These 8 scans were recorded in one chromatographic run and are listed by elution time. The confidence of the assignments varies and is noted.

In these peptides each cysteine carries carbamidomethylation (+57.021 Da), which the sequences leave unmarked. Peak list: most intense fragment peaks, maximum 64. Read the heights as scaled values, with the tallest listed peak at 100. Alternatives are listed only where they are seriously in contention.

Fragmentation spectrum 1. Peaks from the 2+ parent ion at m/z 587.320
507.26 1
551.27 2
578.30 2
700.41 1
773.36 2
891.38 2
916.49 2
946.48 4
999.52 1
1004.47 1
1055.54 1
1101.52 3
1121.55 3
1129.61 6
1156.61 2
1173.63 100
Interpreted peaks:
m/z 700.41: y(6)
m/z 916.49: y(8) +DT
m/z 773.36: b(7)
m/z 999.52: b(9) +IL
m/z 1173.63: p
Sequence: TRDTNANILR
Estimated confidence: 0.90
Modifications: none
Molecular formula: C47H84N18O17

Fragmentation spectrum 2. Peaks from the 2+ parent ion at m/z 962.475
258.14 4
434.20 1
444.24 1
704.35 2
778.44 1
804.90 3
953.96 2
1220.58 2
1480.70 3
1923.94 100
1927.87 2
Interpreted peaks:
m/z 1220.58: y(11)
m/z 1480.70: y(13) +PY
m/z 804.90: y(14)^2 +K
m/z 444.24: b(4)
m/z 704.35: b(6) +PY
m/z 953.96: p-NH3^2
m/z 1923.94: p
Sequence: SVEKPYPNAVEYISDGR
Estimated confidence: 0.90
Modifications: none
Molecular formula: C85H130N22O29

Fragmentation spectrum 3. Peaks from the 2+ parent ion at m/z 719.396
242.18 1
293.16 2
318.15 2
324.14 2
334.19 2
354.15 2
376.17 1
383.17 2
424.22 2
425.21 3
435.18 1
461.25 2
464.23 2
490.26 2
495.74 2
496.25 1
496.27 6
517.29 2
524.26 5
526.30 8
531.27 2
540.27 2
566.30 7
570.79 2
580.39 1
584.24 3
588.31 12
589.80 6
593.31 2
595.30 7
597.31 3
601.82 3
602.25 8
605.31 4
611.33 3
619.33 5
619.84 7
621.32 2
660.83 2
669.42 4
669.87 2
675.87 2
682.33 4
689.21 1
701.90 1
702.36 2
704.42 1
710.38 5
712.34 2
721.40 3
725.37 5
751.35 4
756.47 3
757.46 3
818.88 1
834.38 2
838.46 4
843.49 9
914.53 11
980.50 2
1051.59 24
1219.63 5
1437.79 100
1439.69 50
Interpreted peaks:
m/z 669.42: y(6)
m/z 756.47: y(7) +S
m/z 843.49: y(8) +S
m/z 914.53: y(9) +A
m/z 1051.59: y(10) +H
m/z 526.30: y(10)^2
m/z 619.33: y(11)^2 +W
m/z 669.87: y(12)^2 +T
m/z 524.26: b(4)
m/z 595.30: b(5) +A
m/z 682.33: b(6) +S
m/z 490.26: b(9)^2 +SPL
m/z 589.80: b(11)^2 +QA
m/z 517.29: y(10)-H2O^2
m/z 751.35: b(7)-H2O
m/z 376.17: b(7)-H2O^2
m/z 496.27: a(4)
m/z 710.38: p-H2O^2
m/z 1437.79: p
m/z 383.17: internal HASS
m/z 619.84: y(11)^2 M+1
Sequence: VTWHASSPLQAIK
Estimated confidence: 0.99
Modifications: none
Molecular formula: C66H104N18O18

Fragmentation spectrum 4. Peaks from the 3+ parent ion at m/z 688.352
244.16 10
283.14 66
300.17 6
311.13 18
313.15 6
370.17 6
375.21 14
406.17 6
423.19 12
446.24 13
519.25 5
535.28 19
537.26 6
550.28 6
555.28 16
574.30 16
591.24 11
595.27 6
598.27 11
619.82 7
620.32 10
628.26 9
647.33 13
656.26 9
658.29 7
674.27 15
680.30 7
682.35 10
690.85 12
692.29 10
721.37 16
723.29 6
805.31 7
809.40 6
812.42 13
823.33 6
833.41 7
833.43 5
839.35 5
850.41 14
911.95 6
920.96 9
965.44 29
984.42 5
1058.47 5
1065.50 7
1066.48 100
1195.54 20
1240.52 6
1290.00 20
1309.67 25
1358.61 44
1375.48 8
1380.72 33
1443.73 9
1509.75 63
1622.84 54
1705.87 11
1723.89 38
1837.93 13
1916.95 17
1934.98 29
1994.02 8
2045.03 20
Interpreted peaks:
m/z 555.28: y(5)
m/z 619.82: y(11)^2
m/z 1309.67: y(12) +A
m/z 1380.72: y(13) +A
m/z 690.85: y(13)^2
m/z 1509.75: y(14) +E
m/z 1622.84: y(15) +I
m/z 1723.89: y(16) +T
m/z 1837.93: y(17) +N
m/z 1934.98: y(18) +P
m/z 1705.87: y(16)-H2O
m/z 1916.95: y(18)-H2O
m/z 423.19: b(5)-H2O
m/z 537.26: b(6)-NH3
m/z 682.35: p-H2O^3
m/z 313.15: internal PNT
m/z 370.17: internal GPNT
m/z 620.32: y(11)^2 M+1
Sequence: AGPNTIEAAVAGNWRPPADR
Estimated confidence: 0.90
Modifications: none
Molecular formula: C89H139N29O28
Another precursor seems to contribute: YFTDEFQAMPK, charge 2, m/z 688.81; its peaks: y(2) 244.16, y(3) 375.21, y(4) 446.24, y(5) 574.30, y(6) 721.37, y(7) 850.41, y(8) 965.44, y(9) 1066.48

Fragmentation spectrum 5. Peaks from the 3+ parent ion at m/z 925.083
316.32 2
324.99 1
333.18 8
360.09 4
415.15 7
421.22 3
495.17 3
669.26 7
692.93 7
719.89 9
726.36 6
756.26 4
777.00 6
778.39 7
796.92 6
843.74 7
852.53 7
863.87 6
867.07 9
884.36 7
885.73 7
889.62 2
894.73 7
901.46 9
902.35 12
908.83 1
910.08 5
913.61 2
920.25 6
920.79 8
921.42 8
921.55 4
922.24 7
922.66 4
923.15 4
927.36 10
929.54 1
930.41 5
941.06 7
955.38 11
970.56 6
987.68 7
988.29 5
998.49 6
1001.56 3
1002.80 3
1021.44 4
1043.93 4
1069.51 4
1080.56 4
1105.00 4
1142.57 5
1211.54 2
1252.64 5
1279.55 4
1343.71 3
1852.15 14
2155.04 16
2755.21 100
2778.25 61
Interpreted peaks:
m/z 333.18: y(3) +DAK
m/z 796.92: y(15)^2
m/z 2155.04: y(19)
m/z 756.26: b(6)
m/z 669.26: b(10)^2
m/z 1069.51: y(19)-NH3^2
m/z 927.36: b(15)-H2O^2
Sequence: EDDMQHDFYRPGGWHNLTAGLDAK
Estimated confidence: 0.60

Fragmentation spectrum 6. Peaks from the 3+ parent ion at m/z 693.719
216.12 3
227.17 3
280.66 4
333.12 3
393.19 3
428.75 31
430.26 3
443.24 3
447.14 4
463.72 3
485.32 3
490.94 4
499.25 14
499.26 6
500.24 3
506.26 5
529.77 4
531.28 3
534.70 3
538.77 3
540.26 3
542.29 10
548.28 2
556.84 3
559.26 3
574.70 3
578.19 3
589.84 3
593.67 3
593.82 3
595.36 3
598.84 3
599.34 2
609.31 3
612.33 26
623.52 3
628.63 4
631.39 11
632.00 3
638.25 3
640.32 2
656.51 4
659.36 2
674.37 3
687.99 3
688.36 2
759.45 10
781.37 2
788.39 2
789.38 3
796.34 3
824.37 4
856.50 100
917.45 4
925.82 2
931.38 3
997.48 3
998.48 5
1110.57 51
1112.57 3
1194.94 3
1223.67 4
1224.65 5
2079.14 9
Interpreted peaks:
m/z 631.39: y(5)
m/z 759.45: y(6) +Q
m/z 856.50: y(7) +P
m/z 428.75: y(7)^2
m/z 997.48: b(9)
m/z 499.25: b(9)^2
m/z 1110.57: b(10) +L
m/z 1223.67: b(11) +I
m/z 612.33: b(11)^2
m/z 542.29: b(5)-NH3
m/z 2079.14: p
m/z 227.17: internal LI
Sequence: AHRPPPPEDLIPQFPLVR
Estimated confidence: 0.90
Modifications: none
Molecular formula: C97H151N27O24

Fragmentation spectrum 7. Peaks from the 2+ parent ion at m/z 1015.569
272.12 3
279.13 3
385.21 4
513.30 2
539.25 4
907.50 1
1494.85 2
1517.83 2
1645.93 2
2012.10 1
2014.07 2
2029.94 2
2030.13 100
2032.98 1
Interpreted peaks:
m/z 907.50: y(9)
m/z 1517.83: y(15)
m/z 1645.93: y(16) +K
m/z 272.12: b(3) +AAE
m/z 385.21: b(4) +L
m/z 513.30: b(5) +K
m/z 2030.13: p
Sequence: AAELKPALTLDFATLTGAAR
Estimated confidence: 0.60

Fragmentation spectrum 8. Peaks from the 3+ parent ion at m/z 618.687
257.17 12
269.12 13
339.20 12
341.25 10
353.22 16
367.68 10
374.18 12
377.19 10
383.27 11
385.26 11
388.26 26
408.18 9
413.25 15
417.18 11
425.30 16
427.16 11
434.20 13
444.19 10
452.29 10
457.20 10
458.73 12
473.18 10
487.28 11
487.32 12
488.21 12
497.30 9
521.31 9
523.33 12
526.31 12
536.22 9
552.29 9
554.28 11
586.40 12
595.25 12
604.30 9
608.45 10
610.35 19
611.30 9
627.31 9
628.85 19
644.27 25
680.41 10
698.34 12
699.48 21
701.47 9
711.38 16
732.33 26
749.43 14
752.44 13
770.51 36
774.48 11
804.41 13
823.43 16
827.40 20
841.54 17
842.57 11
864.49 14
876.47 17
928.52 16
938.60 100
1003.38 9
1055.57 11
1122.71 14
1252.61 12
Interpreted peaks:
m/z 388.26: y(4)
m/z 487.32: y(5) +V
m/z 586.40: y(6) +V
m/z 699.48: y(7) +L
m/z 770.51: y(8) +A
m/z 841.54: y(9) +A
m/z 938.60: y(10) +P
m/z 1122.71: y(12) +LA
m/z 732.33: b(8)
m/z 444.19: b(5)-H2O
m/z 827.40: b(9)-H2O
m/z 383.27: internal ALVV
m/z 452.29: internal PAALV
Sequence: AFGEGAAQLAPAALVVGIAK
Estimated confidence: 0.90
Modifications: none
Molecular formula: C85H140N22O24

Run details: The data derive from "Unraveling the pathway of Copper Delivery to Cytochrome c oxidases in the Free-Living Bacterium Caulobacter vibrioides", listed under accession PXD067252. Origin (species): Caulobacter vibrioides NA1000. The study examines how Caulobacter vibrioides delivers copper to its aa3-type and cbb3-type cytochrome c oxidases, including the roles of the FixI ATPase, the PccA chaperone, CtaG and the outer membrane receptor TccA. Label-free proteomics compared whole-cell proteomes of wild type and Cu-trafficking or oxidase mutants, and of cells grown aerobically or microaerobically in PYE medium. The sample: strain: NA1000; material: whole cells. Proteins were subjected to digestion with trypsin. The mass spectrometer used for acquisition was timsTOF Pro.